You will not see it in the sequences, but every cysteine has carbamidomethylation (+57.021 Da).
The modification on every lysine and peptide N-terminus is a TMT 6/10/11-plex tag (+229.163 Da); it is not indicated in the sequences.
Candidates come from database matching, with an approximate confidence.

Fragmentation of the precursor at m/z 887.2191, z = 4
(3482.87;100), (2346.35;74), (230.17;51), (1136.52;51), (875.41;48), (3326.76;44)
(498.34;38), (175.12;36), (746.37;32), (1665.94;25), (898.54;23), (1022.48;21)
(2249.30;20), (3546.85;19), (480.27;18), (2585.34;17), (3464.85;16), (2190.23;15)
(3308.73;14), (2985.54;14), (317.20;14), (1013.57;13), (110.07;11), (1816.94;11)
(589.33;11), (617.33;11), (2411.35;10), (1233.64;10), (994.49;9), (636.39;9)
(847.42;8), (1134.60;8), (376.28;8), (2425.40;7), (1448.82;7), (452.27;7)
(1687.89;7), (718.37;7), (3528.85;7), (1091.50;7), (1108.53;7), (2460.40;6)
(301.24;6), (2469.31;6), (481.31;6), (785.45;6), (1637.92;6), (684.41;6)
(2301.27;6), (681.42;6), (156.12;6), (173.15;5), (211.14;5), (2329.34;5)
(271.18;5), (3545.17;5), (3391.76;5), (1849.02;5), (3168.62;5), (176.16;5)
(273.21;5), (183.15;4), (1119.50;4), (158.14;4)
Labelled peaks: H immonium at 110.07; y1 at 175.12; whole tag at 230.17; y2-NH3 at 271.18; b1 at 317.20; a2 at 452.27; b2 at 480.27; y4-NH3 at 481.31; y4 at 498.34; a3 at 589.33; b3 at 617.33; internal-PPKE at 681.42; y6 at 684.41; a4 at 718.37; b4 at 746.37; y7 at 785.45; a5 at 847.42; b5 at 875.41; y8 at 898.54; a6 at 994.49; y9 at 1013.57; b6 at 1022.48; a7 at 1108.53; b7-NH3 at 1119.50; b7 at 1136.52; y13-CH4SO at 1665.94; b10 at 1687.89; b11 at 1816.94; y16-CH4SO at 2249.30; y17-CH4SO at 2346.35; y18-CH4SO at 2460.40; b15-CH4SO at 2469.31
Putative peptide: SYHEEFNPPKEPM[+15.9949]KDDITGEPLIR, 99%
Monoisotopic mass: 3544.8481 Da
Bonds covered: 15 of 23
Protein match: Adenylate kinase 2, mitochondrial (AK2, P54819)
Location: 151-174
Neutral mass: 3544.847 Da

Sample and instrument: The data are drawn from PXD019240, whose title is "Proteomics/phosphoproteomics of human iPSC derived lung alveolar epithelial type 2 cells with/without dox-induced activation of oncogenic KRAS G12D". In terms of species, the sample is from Homo sapiens. Sample conditions: strain: iPSC line with NKX2-1 GFP and SFTPC tdTomato reporters; material: iPSC-derived alveolar epithelial type 2 cells; genotype: doxycycline-inducible KRAS G12D in AAVS1; extract: whole proteome; tmt mix: doxycycline vs vehicle. Digestion enzyme: trypsin. Instrument = Q Exactive HF-X. Fragment m/z values are singly charged equivalents where a charge could be assigned, and as recorded otherwise.